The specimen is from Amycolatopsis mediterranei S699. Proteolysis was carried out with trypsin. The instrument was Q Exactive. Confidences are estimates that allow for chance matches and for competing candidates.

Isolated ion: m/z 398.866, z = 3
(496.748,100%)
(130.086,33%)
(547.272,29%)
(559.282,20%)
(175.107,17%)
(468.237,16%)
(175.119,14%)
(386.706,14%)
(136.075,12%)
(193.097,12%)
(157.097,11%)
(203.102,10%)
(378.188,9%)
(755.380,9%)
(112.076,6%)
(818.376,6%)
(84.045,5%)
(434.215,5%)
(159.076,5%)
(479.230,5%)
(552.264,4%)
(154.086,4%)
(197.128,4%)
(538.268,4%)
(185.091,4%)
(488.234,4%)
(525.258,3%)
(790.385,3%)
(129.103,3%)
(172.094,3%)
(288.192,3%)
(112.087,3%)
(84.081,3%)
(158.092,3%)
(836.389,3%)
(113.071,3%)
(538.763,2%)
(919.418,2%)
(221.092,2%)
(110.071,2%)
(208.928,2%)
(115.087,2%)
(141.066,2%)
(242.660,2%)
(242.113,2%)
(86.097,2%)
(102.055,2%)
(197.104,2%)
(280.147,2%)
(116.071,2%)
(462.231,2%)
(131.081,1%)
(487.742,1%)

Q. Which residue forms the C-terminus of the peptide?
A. The residue is arginine (R).

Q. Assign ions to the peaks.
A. 84.045 is immonium E-H2O; 102.055 is immonium E; 112.087 is immonium R-NH3; 131.081 is internal TG-CO; 136.075 is immonium Y; 141.066 is internal TG-H2O; 158.092 is y1-NH3; 159.076 is internal TG; 175.107 is a2; 175.119 is y1; 185.091 is b2-H2O; 193.097 is internal GY-CO; 203.102 is b2; 221.092 is internal GY; 242.113 is b3-H2O; 280.147 is y5++; 386.706 is y7++; 434.215 is internal GYGR; 462.231 is y4; 468.237 is y8++; 487.742 is y9-H2O++; 488.234 is y9-NH3++; 496.748 is y9++; 538.268 is y10-H2O++; 538.763 is y10-NH3++; 547.272 is y10++; 559.282 is y5; 755.380 is y7-NH3

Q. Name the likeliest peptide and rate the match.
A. TTGYGRPSAER (confidence 99%)

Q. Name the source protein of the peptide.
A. FO synthase (fbiC, A0A9R0P3F5), residues 831 to 841.